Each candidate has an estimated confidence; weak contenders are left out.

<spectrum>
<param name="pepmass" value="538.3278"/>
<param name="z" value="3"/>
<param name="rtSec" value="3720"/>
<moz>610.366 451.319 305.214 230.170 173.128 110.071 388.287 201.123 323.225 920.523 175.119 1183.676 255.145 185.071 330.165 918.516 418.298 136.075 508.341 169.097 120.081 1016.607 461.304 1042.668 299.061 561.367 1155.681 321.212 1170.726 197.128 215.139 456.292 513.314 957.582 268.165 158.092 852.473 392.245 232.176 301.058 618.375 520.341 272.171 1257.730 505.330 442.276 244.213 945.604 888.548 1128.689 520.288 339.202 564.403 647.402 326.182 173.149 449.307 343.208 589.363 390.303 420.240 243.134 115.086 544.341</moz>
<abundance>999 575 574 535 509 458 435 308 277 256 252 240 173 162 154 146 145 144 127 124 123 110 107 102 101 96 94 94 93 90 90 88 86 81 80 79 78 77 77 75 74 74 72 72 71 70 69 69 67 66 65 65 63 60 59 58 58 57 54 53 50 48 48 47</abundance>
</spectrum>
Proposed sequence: SLEIQK[TMTpro]PAVAPR, confident
Calculated mass: 1611.9633 Da | Share of listed intensity explained: 38% | Bonds covered: 10 of 11 | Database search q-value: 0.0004 | Protein: Protein PRRC2A (Prrc2a, Q7TSC1) | Species: Mus musculus | Observed mass: 1611.962 Da | Residues whose order the peaks leave open: S1-L2
Labelled peaks: 158.092 (y1-NH3) | 173.128 (a2) | 175.119 (y1) | 201.123 (b2) | 255.145 (y2-NH3) | 268.165 (int(PAV)) | 272.171 (y2) | 305.214 (intact tag) | 326.182 (y3-NH3) | 330.165 (b3) | 339.202 (int(PAVA)) | 343.208 (y3) | 442.276 (y4) | 513.314 (y5) | 610.366 (y6) | 1042.668 (y7) | 1170.726 (y8)

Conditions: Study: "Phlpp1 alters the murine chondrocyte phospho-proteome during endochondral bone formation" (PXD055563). The specimen is from Mus musculus. Experimental condition: material: chondrocytes; extract: total protein (unenriched); fraction: 01. Enzymatic digestion was performed using trypsin. Spectrometer: Orbitrap Fusion Lumos.